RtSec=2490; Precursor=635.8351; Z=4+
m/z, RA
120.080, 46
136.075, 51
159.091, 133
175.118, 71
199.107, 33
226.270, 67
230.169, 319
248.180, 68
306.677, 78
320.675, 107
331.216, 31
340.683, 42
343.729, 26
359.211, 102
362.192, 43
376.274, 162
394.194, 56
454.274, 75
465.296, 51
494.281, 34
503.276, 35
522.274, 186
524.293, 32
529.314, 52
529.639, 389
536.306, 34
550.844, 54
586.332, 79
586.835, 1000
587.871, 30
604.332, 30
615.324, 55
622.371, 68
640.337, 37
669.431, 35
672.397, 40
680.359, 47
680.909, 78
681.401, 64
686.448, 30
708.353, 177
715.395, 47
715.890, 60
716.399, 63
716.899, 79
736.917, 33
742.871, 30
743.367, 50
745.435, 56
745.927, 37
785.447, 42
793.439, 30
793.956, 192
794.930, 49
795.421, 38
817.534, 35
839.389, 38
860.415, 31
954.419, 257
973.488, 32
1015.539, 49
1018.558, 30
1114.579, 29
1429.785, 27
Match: (tmt)-EYWMDPEGEMK(tmt)PGRK(tmt) (99%)
Modified residues: a TMT 6/10/11-plex tag on the N-terminus, a TMT 6/10/11-plex tag on K11 and a TMT 6/10/11-plex tag on K15
Chemical formula: C105[13C]12H181N24[15N]3O31S2
Monoisotopic mass: 2539.3172 Da
Backbone bonds with an ion: 10 of 14
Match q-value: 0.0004
Residues whose order the peaks leave open: G8-E9, M10-K11, P12-R14
Labelled peaks: 376.274 = y1 | 686.448 = y4 | 343.729 = y4++ | 587.871 = y6++ | 680.909 = y8++ | 454.274 = y8+++ | 745.435 = y9++ | 793.956 = y10++ | 529.639 = y10+++ | 359.211 = b1 | 522.274 = b2 | 708.353 = b3 | 839.389 = b4 | 954.419 = b5 | 672.397 = y8-NH3++ | 736.917 = y9-NH3++ | 785.447 = y10-NH3++ | 331.216 = a1 | 494.281 = a2 | 680.359 = a3 | 715.395 = int(EMK(tmt)P) | 136.075 = imm Y | 159.091 = imm W | 230.169 = whole tag

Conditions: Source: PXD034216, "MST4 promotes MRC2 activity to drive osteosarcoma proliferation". The origin of the sample is Homo sapiens. Experimental condition: strain: SaOS-2; material: osteosarcoma cells; tmt mix: MST4 overexpression and empty vector control, three replicates each. Protease used: trypsin. The peptide ions were fragmented by HCD; the mass spectrometer was Orbitrap Fusion.